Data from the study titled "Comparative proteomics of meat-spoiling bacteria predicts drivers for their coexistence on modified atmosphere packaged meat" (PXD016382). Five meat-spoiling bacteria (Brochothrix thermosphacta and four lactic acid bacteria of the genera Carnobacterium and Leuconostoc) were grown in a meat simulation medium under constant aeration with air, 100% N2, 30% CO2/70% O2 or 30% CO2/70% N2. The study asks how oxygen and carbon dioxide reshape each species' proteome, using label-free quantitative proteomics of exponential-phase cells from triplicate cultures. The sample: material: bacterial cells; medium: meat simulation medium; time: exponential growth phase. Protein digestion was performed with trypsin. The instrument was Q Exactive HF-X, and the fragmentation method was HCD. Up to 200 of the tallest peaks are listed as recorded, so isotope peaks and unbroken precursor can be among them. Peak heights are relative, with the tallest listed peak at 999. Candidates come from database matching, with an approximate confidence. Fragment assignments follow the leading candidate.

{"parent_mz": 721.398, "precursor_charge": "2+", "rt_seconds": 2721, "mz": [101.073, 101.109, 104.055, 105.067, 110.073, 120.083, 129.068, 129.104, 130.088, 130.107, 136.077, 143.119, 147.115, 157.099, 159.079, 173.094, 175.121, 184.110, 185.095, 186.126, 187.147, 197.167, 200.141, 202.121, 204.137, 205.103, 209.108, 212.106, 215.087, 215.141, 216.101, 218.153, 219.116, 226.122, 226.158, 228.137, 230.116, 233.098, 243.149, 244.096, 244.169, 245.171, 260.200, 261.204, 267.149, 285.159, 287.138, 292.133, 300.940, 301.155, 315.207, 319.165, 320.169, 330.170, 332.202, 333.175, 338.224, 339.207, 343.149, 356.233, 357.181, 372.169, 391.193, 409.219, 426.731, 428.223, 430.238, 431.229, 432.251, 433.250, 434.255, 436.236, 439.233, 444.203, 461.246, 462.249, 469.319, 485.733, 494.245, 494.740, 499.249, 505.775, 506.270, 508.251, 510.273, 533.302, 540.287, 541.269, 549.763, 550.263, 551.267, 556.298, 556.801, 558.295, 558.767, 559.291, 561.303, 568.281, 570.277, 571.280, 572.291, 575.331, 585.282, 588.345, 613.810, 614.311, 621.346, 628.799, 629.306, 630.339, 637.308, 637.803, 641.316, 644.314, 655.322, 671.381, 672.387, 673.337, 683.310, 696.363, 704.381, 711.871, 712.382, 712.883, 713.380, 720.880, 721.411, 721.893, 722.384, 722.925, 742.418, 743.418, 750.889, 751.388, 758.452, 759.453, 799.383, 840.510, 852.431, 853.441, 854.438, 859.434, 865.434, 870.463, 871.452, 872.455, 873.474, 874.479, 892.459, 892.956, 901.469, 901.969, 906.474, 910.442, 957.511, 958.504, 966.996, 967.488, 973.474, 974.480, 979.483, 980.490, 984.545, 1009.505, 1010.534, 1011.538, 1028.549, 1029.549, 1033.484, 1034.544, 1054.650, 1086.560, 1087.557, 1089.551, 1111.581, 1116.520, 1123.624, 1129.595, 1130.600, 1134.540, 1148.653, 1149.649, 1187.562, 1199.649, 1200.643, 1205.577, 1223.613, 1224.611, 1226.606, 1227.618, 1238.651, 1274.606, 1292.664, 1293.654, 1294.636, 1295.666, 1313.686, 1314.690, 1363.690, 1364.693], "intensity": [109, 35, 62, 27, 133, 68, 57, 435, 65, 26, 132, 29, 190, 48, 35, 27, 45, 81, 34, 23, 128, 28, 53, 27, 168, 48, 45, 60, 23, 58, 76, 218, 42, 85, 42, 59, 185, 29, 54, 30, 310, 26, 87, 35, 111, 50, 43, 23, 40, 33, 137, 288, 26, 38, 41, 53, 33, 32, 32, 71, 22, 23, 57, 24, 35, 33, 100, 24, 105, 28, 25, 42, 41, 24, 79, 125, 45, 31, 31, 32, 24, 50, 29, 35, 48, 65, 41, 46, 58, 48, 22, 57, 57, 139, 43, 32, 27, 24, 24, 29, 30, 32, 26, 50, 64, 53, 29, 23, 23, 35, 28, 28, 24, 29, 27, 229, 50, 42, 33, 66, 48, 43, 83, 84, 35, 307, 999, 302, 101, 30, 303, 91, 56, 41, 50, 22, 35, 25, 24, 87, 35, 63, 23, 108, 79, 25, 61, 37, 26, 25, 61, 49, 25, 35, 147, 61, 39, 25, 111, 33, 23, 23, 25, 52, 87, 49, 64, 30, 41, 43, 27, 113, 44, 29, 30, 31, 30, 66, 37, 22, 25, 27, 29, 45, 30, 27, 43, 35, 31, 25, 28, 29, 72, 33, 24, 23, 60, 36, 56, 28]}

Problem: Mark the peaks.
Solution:
y1 +K: 147.12
y2 +G: 204.14
y3 +N(+0.98): 319.17
y4 +I: 432.25
y5 +T: 533.30
y6 +Y: 696.36
y7 +Y: 859.43
y8 +N: 973.47
y9 +L: 1086.56
y10 +I: 1199.65
y11 +N: 1313.69
b2 +KN: 243.15
b3 +I: 356.23
b4 +L: 469.32
b8: 1010.53
b8++: 505.78
b9 +I: 1123.62
b10 +N(+0.98): 1238.65
b11 +G: 1295.67
y1-H2O: 129.10
y1-NH3: 130.09
y2-H2O: 186.13
y3-H2O: 301.16
b2-NH3: 226.12
b3-H2O: 338.22
b3-NH3: 339.21
b7-NH3: 892.46
a1: 101.11
p-NH3++: 712.88
internal-TIN(+0.98): 330.17
internal-YYTI: 541.27
immonium Y: 136.08
y1-H2O isotope: 130.11
y3 isotope: 320.17
y4 isotope: 433.25
p-NH3++ isotope: 713.38
y8 isotope: 974.48
b8 isotope: 1011.54
y9 isotope: 1087.56
y10 isotope: 1200.64
y11 isotope: 1314.69

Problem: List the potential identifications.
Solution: KNILNYYTIN(+0.98)GK
ID confidence: 0.99

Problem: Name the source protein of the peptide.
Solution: ABC transporter substrate-binding protein (KII88_04895, A0AB35FZ04, Leuconostoc gelidum), residues 128 to 139; it is shared, with other genes numbering 2.